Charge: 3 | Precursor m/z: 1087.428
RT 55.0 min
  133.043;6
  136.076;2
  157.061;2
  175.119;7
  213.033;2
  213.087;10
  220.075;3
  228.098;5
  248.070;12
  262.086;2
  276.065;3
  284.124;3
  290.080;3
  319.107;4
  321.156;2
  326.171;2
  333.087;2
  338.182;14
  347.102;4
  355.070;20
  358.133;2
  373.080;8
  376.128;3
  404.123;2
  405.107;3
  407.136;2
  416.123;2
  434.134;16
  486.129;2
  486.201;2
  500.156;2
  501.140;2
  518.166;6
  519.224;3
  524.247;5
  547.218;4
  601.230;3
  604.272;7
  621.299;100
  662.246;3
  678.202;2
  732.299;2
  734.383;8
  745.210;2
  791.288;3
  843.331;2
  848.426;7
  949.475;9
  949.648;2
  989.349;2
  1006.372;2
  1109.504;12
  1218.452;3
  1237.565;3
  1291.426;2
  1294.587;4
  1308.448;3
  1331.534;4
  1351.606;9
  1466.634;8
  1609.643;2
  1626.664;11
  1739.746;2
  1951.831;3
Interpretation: SC(+57.02)ADIDEC(+57.02)ENNPDIC(+57.02)DGGQC(+57.02)TNIPGEYR with an M+1 precursor (high, 90%)
Elemental formula: C127H195N39O54S4 | Theoretical neutral mass: 3258.2594 Da
Assignments:
133.04,Imm-C(cam)
136.08,Imm-Y
175.12,y(1)
213.09,internal PD
220.08,a(2)
248.07,b(2)
262.09,internal C(+57.02)T
276.07,internal C(+57.02)D
284.12,internal PGE
290.08,internal EC(+57.02)
319.11,b(3)
321.16,y(2)-NH3
326.17,internal PDI
333.09,internal C(+57.02)DG
338.18,y(2)
347.10,internal C(+57.02)AD
358.13,internal ENN
376.13,internal C(+57.02)TN
404.12,internal C(+57.02)EN
405.11,internal DEC(+57.02)
416.12,b(4)-H2O
434.13,b(4)
486.20,internal PDIC(+57.02)
518.17,internal C(+57.02)ENN
519.22,a(5)
524.25,y(4)
547.22,b(5)
601.23,internal PDIC(+57.02)D
604.27,y(5)-NH3
621.30,y(5)
662.25,b(6)
734.38,y(6)
791.29,b(7)
848.43,y(7)
949.48,y(8)
1109.50,y(9)
1237.57,y(10)
1291.43,b(11)-NH3
1294.59,y(11)
1308.45,b(11)
1351.61,y(12)
1466.63,y(13)
1609.64,y(14)-NH3
1626.66,y(14)
1739.75,y(15)
1951.83,y(17)

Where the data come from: Origin (species): Homo sapiens. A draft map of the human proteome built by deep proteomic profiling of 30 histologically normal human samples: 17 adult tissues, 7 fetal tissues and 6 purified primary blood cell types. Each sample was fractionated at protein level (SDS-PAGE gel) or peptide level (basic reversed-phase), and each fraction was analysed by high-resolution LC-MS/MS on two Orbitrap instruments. Sample conditions: clinical group: histologically normal; time: fetal; material: ovary; extract: SDS-PAGE gel protein fractionation; method: gel fractionation, LTQ Orbitrap Velos; fraction: 01. Proteolytic enzyme: trypsin. Method used for fragmentation: HCD.